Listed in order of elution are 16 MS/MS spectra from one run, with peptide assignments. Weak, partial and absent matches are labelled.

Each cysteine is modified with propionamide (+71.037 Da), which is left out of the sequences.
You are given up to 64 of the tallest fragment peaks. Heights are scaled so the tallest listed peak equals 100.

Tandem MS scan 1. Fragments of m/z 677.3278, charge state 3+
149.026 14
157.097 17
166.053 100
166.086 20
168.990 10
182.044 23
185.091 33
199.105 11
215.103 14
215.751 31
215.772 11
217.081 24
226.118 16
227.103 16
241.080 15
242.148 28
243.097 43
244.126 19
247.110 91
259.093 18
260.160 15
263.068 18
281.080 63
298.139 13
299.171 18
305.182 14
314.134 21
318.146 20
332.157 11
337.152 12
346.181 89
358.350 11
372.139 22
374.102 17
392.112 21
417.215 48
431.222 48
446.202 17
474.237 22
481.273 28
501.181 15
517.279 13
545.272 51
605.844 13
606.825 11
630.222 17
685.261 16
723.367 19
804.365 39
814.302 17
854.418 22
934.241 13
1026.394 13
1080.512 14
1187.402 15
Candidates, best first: unidentified

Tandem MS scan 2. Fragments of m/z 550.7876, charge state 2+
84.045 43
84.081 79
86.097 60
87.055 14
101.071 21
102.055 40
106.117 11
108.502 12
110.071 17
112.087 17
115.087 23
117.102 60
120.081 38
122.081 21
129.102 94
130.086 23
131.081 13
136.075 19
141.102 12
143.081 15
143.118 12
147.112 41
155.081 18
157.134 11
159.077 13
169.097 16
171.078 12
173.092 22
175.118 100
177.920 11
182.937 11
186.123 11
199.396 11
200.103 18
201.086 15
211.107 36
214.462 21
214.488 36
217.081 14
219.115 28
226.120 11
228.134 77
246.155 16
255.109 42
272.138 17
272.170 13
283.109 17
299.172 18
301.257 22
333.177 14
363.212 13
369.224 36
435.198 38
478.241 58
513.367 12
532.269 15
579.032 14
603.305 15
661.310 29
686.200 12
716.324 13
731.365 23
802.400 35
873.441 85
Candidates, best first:
1. VQAAQAEVER, probability 95%
Marked peaks: imm E-H2O at 84.045, imm Q at 101.071, imm E at 102.055, imm R-NH3 at 112.087, y1 at 175.118, b2-NH3 at 211.107, b2 at 228.134, b3 at 299.172, y4 at 532.269, y5 at 603.305, y6 at 731.365, y7 at 802.400, y8 at 873.441

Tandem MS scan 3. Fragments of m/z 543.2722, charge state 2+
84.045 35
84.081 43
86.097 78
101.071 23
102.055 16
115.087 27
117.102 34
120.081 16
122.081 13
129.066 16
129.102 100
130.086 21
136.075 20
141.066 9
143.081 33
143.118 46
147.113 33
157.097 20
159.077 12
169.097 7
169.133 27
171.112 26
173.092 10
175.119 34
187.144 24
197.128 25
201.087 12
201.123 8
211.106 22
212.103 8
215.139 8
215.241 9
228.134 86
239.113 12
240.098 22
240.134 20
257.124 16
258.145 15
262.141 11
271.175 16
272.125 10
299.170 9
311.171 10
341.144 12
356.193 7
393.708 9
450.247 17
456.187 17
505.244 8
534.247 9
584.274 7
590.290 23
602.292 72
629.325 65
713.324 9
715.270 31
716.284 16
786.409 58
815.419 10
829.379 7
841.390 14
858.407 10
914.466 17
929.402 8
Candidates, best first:
1. VQQQPGWDK, probability 95%
Marked peaks: imm Q-NH3 at 84.045, imm K-NH3 at 84.081, imm Q at 101.071, y1-H2O at 129.102, y1-NH3 at 130.086, y1 at 147.113, b2-NH3 at 211.106, b2 at 228.134, y2 at 262.141, b3 at 356.193, PGWD internal at 456.187, y4 at 505.244, y5 at 602.292, y6-NH3 at 713.324, y7-NH3 at 841.390, y7 at 858.407

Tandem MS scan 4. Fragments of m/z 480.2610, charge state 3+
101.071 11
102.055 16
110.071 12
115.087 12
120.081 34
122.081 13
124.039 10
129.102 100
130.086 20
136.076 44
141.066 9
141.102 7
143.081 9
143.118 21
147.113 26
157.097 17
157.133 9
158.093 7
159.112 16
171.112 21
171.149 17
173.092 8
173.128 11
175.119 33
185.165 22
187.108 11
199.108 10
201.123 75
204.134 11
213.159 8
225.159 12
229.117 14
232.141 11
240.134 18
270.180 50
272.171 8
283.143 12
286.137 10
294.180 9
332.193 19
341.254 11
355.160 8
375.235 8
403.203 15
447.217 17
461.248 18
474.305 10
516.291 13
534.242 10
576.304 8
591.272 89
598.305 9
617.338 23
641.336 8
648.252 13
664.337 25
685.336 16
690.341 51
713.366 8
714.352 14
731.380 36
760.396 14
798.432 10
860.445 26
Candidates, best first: no reliable match

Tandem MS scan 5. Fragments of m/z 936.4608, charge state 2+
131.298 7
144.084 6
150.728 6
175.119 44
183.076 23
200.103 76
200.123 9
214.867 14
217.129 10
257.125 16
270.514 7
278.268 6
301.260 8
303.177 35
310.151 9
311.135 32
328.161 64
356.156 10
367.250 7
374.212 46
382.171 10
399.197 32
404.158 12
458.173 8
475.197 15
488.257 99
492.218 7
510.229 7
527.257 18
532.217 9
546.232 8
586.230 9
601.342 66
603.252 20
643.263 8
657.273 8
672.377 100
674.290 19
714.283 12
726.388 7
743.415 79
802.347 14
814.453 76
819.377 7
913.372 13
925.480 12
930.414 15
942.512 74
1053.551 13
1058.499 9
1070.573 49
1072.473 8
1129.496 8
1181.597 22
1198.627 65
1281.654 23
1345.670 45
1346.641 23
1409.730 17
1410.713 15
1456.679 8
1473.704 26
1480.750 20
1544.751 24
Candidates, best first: unknown

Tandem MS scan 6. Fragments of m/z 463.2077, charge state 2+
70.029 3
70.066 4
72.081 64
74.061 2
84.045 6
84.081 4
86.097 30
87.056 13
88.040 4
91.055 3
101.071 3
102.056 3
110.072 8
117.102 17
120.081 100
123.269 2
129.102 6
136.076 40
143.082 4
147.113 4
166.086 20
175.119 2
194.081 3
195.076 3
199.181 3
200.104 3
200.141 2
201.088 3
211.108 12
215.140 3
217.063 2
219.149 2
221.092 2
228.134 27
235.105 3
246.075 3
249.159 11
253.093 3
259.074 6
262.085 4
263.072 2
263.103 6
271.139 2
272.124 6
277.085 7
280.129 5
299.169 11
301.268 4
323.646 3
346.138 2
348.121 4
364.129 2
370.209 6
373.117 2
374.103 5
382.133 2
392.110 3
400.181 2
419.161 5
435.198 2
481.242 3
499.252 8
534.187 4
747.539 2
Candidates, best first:
1. VQAAEM[Oxidation]NF, probability 90%
Marked peaks: imm V at 72.081, imm E-H2O at 84.045, imm N at 87.056, imm Q at 101.071, imm E at 102.056, imm F at 120.081, AA internal at 143.082, y1 at 166.086, QA internal at 200.104, a2 at 200.141, AE internal at 201.088, b2-NH3 at 211.108, b2 at 228.134, EM[Oxidation]-H2O internal at 259.074, M[Oxidation]N internal at 262.085, y2-NH3 at 263.103, QAA internal at 271.139, AAE internal at 272.124, EM[Oxidation] internal at 277.085, y2 at 280.129, b3 at 299.169, AEM[Oxidation] internal at 348.121, b4 at 370.209, QAAE internal at 400.181, AAEM[Oxidation] internal at 419.161, b5-H2O at 481.242, b5 at 499.252

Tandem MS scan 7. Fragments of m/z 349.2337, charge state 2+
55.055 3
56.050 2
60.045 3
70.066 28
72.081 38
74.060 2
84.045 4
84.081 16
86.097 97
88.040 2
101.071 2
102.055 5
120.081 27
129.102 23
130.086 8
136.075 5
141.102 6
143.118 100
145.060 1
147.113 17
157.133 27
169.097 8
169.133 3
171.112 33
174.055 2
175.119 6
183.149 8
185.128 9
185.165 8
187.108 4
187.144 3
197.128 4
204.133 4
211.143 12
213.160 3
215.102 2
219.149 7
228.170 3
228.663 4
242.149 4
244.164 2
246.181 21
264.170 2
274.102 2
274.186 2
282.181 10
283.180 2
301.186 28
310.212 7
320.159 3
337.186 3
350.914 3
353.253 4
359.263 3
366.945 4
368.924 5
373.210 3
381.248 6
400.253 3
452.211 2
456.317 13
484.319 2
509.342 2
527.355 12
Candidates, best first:
1. ALLVPGK, probability 75%
Marked peaks: imm P at 70.066, imm V at 72.081, imm K-NH3 at 84.081, imm L/I at 86.097, y1-H2O at 129.102, y1-NH3 at 130.086, y1 at 147.113, a2 at 157.133, b2 at 185.128, y2-NH3 at 187.108, y2 at 204.133, y3 at 301.186, LVP internal at 310.212, y4 at 400.253

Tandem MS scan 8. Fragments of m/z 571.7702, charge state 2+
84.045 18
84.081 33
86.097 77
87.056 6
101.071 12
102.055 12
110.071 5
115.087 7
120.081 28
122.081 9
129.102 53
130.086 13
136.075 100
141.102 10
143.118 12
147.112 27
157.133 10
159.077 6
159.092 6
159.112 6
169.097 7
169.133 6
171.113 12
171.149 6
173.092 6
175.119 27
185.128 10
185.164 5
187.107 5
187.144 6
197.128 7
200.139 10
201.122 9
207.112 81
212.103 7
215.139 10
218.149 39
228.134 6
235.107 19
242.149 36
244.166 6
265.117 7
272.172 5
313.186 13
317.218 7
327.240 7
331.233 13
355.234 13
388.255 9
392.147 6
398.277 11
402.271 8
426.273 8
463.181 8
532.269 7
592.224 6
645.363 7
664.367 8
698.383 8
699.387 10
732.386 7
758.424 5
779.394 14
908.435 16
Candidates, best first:
1. AYEDFEAVAK, probability 95%
Marked peaks: imm E-H2O at 84.045, imm K-NH3 at 84.081, imm E at 102.055, imm F at 120.081, y1-H2O at 129.102, y1-NH3 at 130.086, imm Y at 136.075, y1 at 147.112, y2-H2O at 200.139, y2-NH3 at 201.122, a2 at 207.112, y2 at 218.149, b2 at 235.107, AVA internal at 242.149, y3 at 317.218, y4 at 388.255, EDF internal at 392.147, DFEA internal at 463.181, y6 at 664.367, y7 at 779.394, y8 at 908.435

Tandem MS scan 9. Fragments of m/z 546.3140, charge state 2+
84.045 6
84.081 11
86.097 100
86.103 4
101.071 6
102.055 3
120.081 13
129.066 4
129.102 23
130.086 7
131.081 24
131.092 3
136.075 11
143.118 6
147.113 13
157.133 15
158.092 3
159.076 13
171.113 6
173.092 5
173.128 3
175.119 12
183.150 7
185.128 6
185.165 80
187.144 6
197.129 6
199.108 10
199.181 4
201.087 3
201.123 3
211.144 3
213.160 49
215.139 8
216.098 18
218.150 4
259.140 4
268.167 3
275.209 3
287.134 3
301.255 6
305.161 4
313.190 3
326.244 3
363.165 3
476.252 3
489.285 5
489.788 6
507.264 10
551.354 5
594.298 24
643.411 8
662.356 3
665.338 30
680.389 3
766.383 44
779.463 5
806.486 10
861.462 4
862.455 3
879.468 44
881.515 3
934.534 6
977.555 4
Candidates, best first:
1. VILTASGGAFR, probability 95%
Marked peaks: imm L/I at 86.097, GA-CO internal at 101.071, imm F at 120.081, GA internal at 129.066, y1-NH3 at 158.092, TA internal at 173.092, y1 at 175.119, a2 at 185.165, LT-CO internal at 187.144, LT-H2O internal at 197.129, b2 at 213.160, LT internal at 215.139, y2-NH3 at 305.161, b3 at 326.244, y5 at 507.264, y6 at 594.298, y7 at 665.338, y8 at 766.383, y9-H2O at 861.462, y9 at 879.468
Likely interfering peptide: SAGAYAQLIAK [z=2] - y1 at 147.113, b2 at 159.076, b3 at 216.098, y2 at 218.150, b4 at 287.134, y6 at 643.411, y9 at 934.534

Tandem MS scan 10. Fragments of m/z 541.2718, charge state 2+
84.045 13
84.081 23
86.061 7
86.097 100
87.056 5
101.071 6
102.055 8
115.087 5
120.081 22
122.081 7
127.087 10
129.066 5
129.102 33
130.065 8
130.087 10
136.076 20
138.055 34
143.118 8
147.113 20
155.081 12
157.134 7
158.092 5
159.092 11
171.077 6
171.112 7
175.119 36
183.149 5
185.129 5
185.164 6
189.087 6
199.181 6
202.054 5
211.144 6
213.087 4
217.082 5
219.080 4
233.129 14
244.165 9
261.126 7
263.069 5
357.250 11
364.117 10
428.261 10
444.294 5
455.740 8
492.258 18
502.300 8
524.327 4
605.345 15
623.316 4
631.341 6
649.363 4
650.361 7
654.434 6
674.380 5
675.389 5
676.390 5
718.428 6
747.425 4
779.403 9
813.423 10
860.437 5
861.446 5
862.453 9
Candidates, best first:
1. TDM[Oxidation]LLGM[Oxidation]IR, probability 75%
Marked peaks: imm L/I at 86.097, y1-NH3 at 158.092, y1 at 175.119, a2 at 189.087, b2 at 217.082, b3 at 364.117, y4-CH4SO at 428.261, y4 at 492.258, y5 at 605.345, y6-CH4SO at 654.434, y6 at 718.428

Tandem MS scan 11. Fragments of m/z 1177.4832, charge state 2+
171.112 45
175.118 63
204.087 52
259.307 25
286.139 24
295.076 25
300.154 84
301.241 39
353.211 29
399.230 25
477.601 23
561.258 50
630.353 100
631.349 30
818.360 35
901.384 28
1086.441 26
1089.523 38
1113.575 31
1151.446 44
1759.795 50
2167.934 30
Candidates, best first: no reliable match

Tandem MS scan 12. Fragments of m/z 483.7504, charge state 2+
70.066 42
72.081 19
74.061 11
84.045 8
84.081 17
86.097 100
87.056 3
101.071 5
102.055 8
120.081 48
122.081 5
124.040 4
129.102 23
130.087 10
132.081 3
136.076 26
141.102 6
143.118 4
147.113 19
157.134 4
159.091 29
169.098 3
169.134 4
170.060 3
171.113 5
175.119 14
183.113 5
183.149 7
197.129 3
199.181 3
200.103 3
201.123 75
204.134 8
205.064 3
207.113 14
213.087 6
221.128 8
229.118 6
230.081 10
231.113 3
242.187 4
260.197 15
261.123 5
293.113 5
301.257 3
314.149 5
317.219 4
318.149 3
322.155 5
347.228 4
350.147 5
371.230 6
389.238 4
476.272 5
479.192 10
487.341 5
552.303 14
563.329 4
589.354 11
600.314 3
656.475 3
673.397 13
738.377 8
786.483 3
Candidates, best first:
1. DLWYEIK, probability 80%
Marked peaks: imm E-H2O at 84.045, imm K-NH3 at 84.081, imm L/I at 86.097, imm E at 102.055, y1-H2O at 129.102, y1-NH3 at 130.087, imm Y at 136.076, y1 at 147.113, imm W at 159.091, a2 at 201.123, b2 at 229.118, y2-H2O at 242.187, y2 at 260.197, YE internal at 293.113, y3-H2O at 371.230, y3 at 389.238, WYE internal at 479.192, y4 at 552.303, y5 at 738.377

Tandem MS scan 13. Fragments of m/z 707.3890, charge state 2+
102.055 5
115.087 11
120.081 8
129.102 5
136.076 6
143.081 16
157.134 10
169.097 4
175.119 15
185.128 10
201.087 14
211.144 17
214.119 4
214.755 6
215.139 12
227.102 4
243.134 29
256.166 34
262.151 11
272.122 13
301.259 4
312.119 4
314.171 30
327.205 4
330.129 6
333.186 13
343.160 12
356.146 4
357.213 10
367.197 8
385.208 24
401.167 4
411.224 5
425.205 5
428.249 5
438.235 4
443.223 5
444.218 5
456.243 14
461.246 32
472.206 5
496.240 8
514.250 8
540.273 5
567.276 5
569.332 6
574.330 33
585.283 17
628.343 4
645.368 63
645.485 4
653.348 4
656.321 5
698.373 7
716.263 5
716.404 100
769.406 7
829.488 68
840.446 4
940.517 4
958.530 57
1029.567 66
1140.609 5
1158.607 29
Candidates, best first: no confident match

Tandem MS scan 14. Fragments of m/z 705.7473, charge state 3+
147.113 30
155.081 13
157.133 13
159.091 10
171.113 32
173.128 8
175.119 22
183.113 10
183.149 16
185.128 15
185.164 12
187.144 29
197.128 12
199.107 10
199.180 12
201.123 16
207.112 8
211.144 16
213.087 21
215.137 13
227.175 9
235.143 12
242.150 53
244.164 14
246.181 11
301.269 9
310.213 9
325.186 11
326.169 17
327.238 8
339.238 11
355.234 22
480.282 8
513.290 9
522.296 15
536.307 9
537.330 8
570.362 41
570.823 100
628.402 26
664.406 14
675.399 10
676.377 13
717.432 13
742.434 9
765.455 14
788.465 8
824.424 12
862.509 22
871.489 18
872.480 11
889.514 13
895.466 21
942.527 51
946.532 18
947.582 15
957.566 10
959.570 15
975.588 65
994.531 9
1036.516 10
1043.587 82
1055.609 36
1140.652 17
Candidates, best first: unknown

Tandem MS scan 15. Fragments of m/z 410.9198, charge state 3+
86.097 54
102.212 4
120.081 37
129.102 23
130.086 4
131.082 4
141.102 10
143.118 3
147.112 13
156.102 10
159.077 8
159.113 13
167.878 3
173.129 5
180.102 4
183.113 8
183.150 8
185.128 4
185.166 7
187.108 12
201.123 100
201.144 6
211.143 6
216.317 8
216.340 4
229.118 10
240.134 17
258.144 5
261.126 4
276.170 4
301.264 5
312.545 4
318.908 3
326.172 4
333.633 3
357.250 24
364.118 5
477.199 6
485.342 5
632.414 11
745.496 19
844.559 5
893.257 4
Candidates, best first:
1. DIASVLFKPLK, probability 98%
Marked peaks: imm L/I at 86.097, imm F at 120.081, y1-H2O at 129.102, y1-NH3 at 130.086, AS-CO internal at 131.082, y1 at 147.112, AS internal at 159.077, SV-CO internal at 159.113, PL-CO internal at 183.150, IA internal at 185.128, SV internal at 187.108, a2 at 201.123, PL internal at 211.143, b2 at 229.118, ASV-H2O internal at 240.134, ASV internal at 258.144, FK internal at 276.170, y3 at 357.250, y4 at 485.342, y5 at 632.414, y6 at 745.496, y7 at 844.559

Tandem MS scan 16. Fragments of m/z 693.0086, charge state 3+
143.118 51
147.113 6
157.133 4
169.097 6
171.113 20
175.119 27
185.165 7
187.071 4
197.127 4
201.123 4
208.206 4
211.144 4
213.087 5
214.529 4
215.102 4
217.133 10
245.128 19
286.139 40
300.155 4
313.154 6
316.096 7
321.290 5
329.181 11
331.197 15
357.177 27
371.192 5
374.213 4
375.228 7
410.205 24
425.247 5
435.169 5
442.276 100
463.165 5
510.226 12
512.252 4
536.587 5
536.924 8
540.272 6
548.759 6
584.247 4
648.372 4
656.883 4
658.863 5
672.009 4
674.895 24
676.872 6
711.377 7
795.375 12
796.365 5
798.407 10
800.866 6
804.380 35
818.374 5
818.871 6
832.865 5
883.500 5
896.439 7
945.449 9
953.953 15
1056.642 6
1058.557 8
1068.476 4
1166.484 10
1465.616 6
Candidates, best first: unknown

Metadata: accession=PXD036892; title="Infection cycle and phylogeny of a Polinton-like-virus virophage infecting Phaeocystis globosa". The sample: method: Q Exactive HF. The digesting enzyme was trypsin. The method of fragmentation was HCD.